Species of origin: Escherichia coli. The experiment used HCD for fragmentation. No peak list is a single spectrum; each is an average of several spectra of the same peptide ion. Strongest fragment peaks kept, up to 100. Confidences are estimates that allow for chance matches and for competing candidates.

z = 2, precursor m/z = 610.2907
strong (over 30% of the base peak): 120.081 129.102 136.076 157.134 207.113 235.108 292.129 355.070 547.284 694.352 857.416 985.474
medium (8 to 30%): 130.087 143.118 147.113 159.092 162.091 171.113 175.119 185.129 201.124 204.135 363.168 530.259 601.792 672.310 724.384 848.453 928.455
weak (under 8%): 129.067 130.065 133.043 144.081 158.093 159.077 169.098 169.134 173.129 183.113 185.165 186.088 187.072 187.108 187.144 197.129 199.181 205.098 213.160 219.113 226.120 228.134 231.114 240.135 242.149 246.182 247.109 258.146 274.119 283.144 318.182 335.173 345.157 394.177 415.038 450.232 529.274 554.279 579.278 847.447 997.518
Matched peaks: y1 +R 175.119 | y4 +SST 450.232 | y5 +P 547.284 | y6 +F 694.352 | y8 +AY 928.455 | y9 +G 985.474 | b2 +SF 235.108 | b3 +G 292.129 | b4 +A 363.168 | y1-NH3 158.093 | y5-H2O 529.274 | y5-NH3 530.259 | b3-H2O 274.119 | b4-H2O 345.157 | a2 207.113 | a4 335.173 | internal GA 129.067 | internal FG 205.098 | immonium F 120.081 | immonium Y 136.076
Top hit: SFGAYFPSSTR
Estimated probability: 0.99
Mods: none | Chemical formula: C56H78N14O17 | Theoretical neutral mass: 1218.5669 Da | Cleavages seen: 7 of 10 | Order taken from the database: S1-F2, S8-T10